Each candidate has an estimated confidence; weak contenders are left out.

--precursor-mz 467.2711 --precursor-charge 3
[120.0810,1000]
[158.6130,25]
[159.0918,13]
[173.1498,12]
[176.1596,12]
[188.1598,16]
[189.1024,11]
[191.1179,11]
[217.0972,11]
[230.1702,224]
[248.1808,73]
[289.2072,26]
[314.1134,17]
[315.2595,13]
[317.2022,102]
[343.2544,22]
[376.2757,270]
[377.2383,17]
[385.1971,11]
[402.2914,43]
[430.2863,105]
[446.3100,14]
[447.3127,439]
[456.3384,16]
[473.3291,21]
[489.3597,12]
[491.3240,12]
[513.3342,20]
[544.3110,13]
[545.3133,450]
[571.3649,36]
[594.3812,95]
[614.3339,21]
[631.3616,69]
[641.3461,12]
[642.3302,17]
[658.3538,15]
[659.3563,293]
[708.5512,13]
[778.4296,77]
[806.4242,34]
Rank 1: [+229.1629]-SLDNFFAK[+229.1629] (prob. 99%)
Modified residues: a TMT 6/10/11-plex tag on the N-terminus and a TMT 6/10/11-plex tag on K8 | Formula: C60[13C]8H104N12[15N]2O17 | Cleavages seen: 7 of 7 | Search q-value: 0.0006 | Order not fixed by the main ion series: none
Interpreted peaks: 376.2757 [y1], 447.3127 [y2], 594.3812 [y3], 317.2022 [b1], 430.2863 [b2], 545.3133 [b3], 659.3563 [b4], 806.4242 [b5], 641.3461 [b4-H2O], 642.3302 [b4-NH3], 289.2072 [a1], 402.2914 [a2], 631.3616 [a4], 778.4296 [a5], 120.0810 [immonium F], 230.1702 [intact tag]

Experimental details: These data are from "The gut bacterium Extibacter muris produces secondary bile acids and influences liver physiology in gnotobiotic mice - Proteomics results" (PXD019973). The material is from Mus musculus. Conditions of this sample: material: liver. The digesting enzyme was trypsin. MS instrument: Q Exactive HF.